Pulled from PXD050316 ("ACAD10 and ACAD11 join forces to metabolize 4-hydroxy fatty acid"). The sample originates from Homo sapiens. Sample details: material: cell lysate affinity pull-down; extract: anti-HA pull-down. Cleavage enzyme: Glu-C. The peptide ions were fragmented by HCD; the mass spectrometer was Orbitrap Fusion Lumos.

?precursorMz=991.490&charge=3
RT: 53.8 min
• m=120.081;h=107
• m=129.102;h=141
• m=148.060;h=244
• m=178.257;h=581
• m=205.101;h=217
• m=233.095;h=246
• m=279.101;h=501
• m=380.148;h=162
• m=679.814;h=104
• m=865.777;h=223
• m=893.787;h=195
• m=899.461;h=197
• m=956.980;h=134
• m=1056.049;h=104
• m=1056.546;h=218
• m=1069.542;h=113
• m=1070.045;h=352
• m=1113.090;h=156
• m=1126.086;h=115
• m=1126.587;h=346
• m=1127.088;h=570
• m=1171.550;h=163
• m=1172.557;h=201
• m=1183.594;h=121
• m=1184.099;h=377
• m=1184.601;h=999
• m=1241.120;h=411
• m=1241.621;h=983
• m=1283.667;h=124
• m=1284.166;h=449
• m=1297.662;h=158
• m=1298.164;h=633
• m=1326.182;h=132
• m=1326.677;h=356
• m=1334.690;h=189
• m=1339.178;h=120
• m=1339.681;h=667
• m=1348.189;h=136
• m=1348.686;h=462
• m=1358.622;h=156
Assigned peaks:
148.06	y1
233.10	a2
279.10	y2
380.15	y3
1069.54	b19^2+
1126.09	b20^2+
1171.55	b10
1172.56	b10 isotope
1183.59	b21^2+
1283.67	y23-H2O^2+
1339.18	b24-NH3^2+
1348.19	y24-NH3^2+
Possible sequences:
1. MEQNLRQGVDADINGLRQVLDNLTME: 0.90
Modified residues: none
Calculated monoisotopic mass: 2971.4492 Da
Explained intensity: 19%
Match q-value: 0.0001
Taxon: Homo sapiens
Precursor neutral mass: 2971.448 Da